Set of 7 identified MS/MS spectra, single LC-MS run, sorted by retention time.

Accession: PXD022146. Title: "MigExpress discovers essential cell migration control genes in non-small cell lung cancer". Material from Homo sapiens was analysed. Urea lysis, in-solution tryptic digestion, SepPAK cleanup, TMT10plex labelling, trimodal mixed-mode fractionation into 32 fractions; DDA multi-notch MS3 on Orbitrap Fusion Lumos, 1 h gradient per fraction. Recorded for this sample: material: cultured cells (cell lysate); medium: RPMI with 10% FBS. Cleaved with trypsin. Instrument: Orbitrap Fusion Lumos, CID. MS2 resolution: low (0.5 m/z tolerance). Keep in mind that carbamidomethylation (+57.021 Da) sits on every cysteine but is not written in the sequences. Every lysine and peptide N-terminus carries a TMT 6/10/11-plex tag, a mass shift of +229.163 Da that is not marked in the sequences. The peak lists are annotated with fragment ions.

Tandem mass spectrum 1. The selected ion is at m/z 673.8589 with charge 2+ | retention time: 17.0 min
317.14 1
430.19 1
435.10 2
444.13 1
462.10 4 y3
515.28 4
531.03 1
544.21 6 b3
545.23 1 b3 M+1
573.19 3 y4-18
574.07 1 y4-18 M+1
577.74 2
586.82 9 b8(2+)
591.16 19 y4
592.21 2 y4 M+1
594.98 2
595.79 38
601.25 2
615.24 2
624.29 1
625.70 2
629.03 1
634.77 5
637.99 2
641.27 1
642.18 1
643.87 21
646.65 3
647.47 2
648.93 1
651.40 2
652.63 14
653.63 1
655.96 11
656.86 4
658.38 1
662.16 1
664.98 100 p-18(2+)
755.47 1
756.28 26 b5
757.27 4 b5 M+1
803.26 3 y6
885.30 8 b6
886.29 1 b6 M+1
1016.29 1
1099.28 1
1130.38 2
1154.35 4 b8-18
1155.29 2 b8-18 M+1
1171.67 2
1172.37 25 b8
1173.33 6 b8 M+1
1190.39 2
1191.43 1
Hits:
* SLNPDEMRR (almost certain)
Modifications: only the fixed ones | Mass error: +4.2 ppm | Bond coverage: 4 of 8

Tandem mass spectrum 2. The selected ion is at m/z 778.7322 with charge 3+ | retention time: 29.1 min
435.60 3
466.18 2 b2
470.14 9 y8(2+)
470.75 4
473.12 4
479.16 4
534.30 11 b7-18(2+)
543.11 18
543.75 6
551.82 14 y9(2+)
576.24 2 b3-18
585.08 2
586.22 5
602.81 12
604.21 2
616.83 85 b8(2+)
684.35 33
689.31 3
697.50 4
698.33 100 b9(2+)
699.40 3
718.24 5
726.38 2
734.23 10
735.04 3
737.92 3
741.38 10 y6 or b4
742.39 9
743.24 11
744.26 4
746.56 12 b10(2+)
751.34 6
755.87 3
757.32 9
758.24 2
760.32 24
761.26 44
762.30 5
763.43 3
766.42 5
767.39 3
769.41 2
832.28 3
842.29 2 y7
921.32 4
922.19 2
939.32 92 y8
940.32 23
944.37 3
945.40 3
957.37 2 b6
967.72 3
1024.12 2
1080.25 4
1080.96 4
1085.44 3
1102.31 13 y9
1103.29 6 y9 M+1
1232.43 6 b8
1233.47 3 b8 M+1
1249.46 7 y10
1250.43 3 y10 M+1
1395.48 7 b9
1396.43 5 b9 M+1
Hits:
* HVQM[+15.9949]ESQFYPTPNEIIR (almost certain)
Modifications: oxidation on M4 | Mass error: +3.0 ppm | Bond coverage: 6 of 16

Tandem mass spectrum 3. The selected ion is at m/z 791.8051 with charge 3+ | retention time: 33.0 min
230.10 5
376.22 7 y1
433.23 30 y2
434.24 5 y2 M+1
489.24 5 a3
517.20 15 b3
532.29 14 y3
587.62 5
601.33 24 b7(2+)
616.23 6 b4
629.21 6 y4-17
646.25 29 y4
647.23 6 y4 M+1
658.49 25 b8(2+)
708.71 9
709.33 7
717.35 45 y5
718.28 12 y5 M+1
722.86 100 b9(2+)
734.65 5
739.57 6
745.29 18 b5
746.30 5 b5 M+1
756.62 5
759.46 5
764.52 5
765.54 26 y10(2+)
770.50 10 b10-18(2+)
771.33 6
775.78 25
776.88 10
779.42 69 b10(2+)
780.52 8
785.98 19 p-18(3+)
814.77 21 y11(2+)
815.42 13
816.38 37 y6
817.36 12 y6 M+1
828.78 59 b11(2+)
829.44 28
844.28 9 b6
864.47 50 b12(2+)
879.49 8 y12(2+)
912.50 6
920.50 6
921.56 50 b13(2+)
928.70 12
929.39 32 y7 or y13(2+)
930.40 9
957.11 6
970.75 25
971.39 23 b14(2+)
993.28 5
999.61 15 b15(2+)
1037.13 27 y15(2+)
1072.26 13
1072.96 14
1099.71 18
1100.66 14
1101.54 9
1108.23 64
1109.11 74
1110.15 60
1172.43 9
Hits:
* ASEVEVKNEIVANVGK (almost certain)
Modifications: only the fixed ones | Mass error: +2.2 ppm | Bond coverage: 14 of 15

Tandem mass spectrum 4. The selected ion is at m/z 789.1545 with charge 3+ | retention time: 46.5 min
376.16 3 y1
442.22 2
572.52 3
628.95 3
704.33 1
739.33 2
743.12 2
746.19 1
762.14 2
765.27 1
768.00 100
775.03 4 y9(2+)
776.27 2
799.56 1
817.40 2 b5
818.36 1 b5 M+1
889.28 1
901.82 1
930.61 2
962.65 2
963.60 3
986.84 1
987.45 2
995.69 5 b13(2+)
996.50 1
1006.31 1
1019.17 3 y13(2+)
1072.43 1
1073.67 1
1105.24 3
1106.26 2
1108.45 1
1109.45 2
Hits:
* VIYVLPM[+15.9949]LTIKEDK (highly likely)
Modifications: oxidation on M7 | Mass error: +4.5 ppm | Bond coverage: 3 of 13

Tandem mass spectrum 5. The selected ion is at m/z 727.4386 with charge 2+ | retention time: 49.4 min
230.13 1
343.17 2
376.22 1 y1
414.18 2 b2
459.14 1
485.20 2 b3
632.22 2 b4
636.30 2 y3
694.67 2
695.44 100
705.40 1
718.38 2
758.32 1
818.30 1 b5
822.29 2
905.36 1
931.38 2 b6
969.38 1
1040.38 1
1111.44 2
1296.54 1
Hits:
* LAAFWLM[+15.9949]K (highly likely)
Modifications: oxidation on M7 | Mass error: +4.0 ppm | Bond coverage: 6 of 7

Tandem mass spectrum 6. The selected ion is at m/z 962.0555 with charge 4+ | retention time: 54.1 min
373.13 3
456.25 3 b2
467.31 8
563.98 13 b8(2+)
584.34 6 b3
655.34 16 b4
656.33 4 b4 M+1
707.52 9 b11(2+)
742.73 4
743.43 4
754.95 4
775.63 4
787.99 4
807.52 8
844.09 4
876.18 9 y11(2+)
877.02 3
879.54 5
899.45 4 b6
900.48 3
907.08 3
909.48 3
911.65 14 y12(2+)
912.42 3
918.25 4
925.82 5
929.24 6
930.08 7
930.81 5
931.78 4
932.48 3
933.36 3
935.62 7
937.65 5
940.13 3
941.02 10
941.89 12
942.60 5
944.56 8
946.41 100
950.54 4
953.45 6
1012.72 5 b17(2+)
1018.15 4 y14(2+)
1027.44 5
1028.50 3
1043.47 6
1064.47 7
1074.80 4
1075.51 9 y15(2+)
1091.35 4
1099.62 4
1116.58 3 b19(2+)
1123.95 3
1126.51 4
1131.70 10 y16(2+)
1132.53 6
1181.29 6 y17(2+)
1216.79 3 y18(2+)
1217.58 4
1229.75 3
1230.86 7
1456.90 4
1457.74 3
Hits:
* LIQAPFQVTDAAVLNNVAHTFGLM[+15.9949]DTVKK (highly likely)
Modifications: oxidation on M24 | Mass error: +10.4 ppm | Bond coverage: 13 of 28

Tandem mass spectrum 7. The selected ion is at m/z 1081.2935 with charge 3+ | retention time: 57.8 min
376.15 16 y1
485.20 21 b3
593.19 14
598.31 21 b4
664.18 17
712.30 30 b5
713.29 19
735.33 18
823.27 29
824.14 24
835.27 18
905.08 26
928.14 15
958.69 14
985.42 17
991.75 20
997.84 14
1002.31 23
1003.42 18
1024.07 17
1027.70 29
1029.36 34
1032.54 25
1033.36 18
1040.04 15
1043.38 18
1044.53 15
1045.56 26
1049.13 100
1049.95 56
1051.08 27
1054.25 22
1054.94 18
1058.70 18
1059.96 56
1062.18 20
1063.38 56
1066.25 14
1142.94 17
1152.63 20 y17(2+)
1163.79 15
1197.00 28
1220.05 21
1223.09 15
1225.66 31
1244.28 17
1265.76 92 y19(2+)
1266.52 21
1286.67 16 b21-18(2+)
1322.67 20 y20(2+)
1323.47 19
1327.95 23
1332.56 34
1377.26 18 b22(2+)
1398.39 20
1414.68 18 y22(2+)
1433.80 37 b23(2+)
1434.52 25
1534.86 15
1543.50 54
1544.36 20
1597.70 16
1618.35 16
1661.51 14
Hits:
* LAALNPESNTAGLDIFAKFSAYIK (highly likely)
Modifications: only the fixed ones | Mass error: +6.8 ppm | Bond coverage: 7 of 23